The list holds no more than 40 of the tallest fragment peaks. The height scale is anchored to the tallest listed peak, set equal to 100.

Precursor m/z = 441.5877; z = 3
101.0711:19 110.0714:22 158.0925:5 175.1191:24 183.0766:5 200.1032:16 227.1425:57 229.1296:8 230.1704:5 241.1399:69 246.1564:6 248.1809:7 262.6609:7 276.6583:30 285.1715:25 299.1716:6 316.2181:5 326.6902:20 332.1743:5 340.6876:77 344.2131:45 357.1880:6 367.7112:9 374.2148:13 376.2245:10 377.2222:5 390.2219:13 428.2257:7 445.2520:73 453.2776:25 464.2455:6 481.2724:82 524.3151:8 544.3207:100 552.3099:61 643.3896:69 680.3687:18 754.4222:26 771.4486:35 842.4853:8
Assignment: [+229.1629]-NHAQVVAQAR
Assignment confidence: confident, 99%
Modified residues: a TMT 6/10/11-plex tag on the N-terminus
Mass error: -0.4 ppm
Share of listed intensity explained: 86%
Backbone bonds with an ion: 9 of 9
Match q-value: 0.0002
From protein: Phosphoglycerate kinase 2 (PGK2, P07205)
Neutral mass: 1321.741 Da
Order taken from the database: none
Peak labels:
101.0711 19 immonium Q
110.0714 22 immonium H
158.0925 5 y1-NH3+
175.1191 24 y1+
183.0766 5 ?
200.1032 16 int(AQ)
227.1425 57 ?
229.1296 8 y2-NH3+
230.1704 5 tag ion
241.1399 69 b2++
246.1564 6 y2+
248.1809 7 ?
262.6609 7 ?
276.6583 30 b3++
285.1715 25 ?
299.1716 6 int(AQV)
316.2181 5 a1+
326.6902 20 ?
332.1743 5 b4-NH3++
340.6876 77 b4++
344.2131 45 b1+
357.1880 6 y3-NH3+
367.7112 9 ?
374.2148 13 y3+
376.2245 10 ?
377.2222 5 ?
390.2219 13 b5++
428.2257 7 y4-NH3+
445.2520 73 y4+
453.2776 25 a2+
464.2455 6 b2-NH3+
481.2724 82 b2+
524.3151 8 a3+
544.3207 100 y5+
552.3099 61 b3+
643.3896 69 y6+
680.3687 18 b4+
754.4222 26 y7-NH3+
771.4486 35 y7+
842.4853 8 y8+

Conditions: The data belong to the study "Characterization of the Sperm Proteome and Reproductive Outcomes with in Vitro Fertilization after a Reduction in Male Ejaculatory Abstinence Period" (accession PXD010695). The material is from Homo sapiens. Sample conditions: material: sperm from semen; clinical group: normal. Digestion protease: trypsin. Setup: Orbitrap Fusion, HCD.